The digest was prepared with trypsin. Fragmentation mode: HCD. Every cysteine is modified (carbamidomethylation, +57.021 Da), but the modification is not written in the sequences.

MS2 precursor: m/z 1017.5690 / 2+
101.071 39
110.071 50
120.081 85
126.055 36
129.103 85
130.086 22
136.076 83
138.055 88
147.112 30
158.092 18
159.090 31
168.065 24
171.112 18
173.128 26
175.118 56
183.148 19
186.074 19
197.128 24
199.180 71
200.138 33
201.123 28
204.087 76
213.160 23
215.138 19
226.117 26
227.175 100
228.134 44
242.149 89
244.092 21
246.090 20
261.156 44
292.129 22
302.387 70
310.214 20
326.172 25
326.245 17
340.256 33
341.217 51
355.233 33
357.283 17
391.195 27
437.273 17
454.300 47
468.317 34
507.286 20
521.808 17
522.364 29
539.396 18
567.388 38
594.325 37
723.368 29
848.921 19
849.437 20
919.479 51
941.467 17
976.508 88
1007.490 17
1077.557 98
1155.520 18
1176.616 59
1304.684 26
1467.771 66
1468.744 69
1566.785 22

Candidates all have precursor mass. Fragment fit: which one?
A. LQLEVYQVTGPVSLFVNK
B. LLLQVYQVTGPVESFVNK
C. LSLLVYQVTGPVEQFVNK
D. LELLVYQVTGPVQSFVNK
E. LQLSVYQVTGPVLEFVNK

Pick B, LLLQVYQVTGPVESFVNK. Matched b and y ions by option: 5 for A, 16 for B, 4 for C, 4 for D and 5 for E.

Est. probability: 99%
Fragment matches: 101.071 -> imm Q; 120.081 -> imm F; 129.103 -> y1-H2O; 130.086 -> y1-NH3; 136.076 -> imm Y; 147.112 -> y1; 173.128 -> internal-VT-CO; 197.128 -> internal-PV; 199.180 -> a2; 200.138 -> internal-QV-CO; 201.123 -> internal-VT; 227.175 -> b2; 228.134 -> internal-QV; 242.149 -> internal-LQ; 261.156 -> y2; 292.129 -> internal-YQ; 326.172 -> internal-PVE; 340.256 -> b3; 341.217 -> internal-LQV; 355.233 -> internal-LLQ; 391.195 -> internal-QVY; 454.300 -> internal-LLQV; 468.317 -> b4; 507.286 -> y4; 539.396 -> a5; 567.388 -> b5; 594.325 -> y5; 723.368 -> y6; 919.479 -> y8; 976.508 -> y9; 1077.557 -> y10; 1176.616 -> y11; 1304.684 -> y12; 1467.771 -> y13; 1566.785 -> y14